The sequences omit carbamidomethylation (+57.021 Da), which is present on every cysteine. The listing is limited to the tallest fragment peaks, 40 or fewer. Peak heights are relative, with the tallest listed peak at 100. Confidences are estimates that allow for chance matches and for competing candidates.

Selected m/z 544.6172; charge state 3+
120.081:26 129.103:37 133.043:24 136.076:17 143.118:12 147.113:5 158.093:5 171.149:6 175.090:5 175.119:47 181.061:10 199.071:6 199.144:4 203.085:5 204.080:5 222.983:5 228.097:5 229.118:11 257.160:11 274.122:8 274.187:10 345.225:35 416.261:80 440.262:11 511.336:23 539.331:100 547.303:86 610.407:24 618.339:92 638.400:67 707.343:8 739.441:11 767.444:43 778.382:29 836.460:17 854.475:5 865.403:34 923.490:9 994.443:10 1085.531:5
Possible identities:
1) RPVSVVESCAMAAVR | near certain
Mods: only the fixed ones
Calculated mass: 1630.8283 Da
Error: +0.9 ppm
Bond coverage: 11 of 14
From protein: Pyruvate kinase (BJF96_g1219, A0A2J8CF38)
Location: 387-401
Organism: Verticillium dahliae
Residues whose order the peaks leave open: R1-S4
Assignments: imm(C(cam)) (133.043), y1-NH3 (158.093), int. VV-CO (171.149), int. AM-CO (175.090), y1 (175.119), int. VV (199.144), int. AM (203.085), int. VE (229.118), y2-NH3 (257.160), int. AMA (274.122), y2 (274.187), y3 (345.225), y4 (416.261), b4 (440.262), a5 (511.336), b5 (539.331), y5 (547.303), a6 (610.407), y6 (618.339), b6 (638.400), b7 (767.444), b8-H2O (836.460), b8 (854.475), y8 (865.403), y9 (994.443)

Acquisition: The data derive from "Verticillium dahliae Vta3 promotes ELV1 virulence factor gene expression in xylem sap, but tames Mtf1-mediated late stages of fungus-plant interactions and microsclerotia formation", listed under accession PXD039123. Organism of origin: Verticillium dahliae JR2. Sample details: strain: JR2; material: mycelium; medium: potato dextrose medium; time: 5 days growth; extract: GFP-Trap pull-down eluate. The proteins were cleaved with trypsin. The instrument was Q Exactive HF. Fragments with a clear isotope pattern were recalculated as singly charged ions.